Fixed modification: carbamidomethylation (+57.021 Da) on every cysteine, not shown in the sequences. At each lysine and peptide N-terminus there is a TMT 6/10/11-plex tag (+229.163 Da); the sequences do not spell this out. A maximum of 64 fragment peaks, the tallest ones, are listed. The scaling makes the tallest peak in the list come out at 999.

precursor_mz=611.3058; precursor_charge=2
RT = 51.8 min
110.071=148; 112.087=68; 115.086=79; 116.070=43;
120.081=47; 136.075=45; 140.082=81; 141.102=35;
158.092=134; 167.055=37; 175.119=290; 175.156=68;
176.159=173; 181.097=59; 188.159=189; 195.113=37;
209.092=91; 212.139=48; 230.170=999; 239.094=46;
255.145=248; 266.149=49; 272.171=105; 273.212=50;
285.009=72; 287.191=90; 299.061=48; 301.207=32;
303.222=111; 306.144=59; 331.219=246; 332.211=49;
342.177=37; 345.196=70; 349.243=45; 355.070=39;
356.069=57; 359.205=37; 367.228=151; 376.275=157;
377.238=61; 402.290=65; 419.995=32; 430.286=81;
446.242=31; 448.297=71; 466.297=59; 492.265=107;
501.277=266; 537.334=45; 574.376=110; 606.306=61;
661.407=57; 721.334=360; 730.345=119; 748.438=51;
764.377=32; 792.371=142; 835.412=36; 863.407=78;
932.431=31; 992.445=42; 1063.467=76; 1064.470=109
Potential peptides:
* FDNDAASPR (almost certain, 99%)
PTMs: only the fixed ones
Theoretical neutral mass: 1220.5989 Da
Error: -1.5 ppm
Intensity explained: 50%
Backbone bonds with an ion: 8 of 8
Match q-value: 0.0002
Protein match: HLA class I histocompatibility antigen, alpha chain E (HLA-E, P13747)
Protein's organism: Homo sapiens
Observed mass: 1220.597 Da
Residues whose order the peaks leave open: none
Ion assignments:
| m/z | ion |
|---|---|
| 112.087 | R-NH3 immonium |
| 120.081 | F immonium |
| 158.092 | y1-NH3 |
| 175.119 | y1 |
| 230.170 | whole tag |
| 255.145 | y2-NH3 |
| 272.171 | y2 |
| 342.177 | y3-NH3 |
| 349.243 | a1 |
| 359.205 | y3 |
| 377.238 | b1 |
| 492.265 | b2 |
| 501.277 | y5 |
| 606.306 | b3 |
| 721.334 | b4 |
| 730.345 | y7 |
| 764.377 | a5 |
| 792.371 | b5 |
| 835.412 | a6 |
| 863.407 | b6 |
| 932.431 | b7-H2O |

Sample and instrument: The biological material was derived from Homo sapiens. Enzyme used for proteolysis: trypsin. Which instrument? Q Exactive.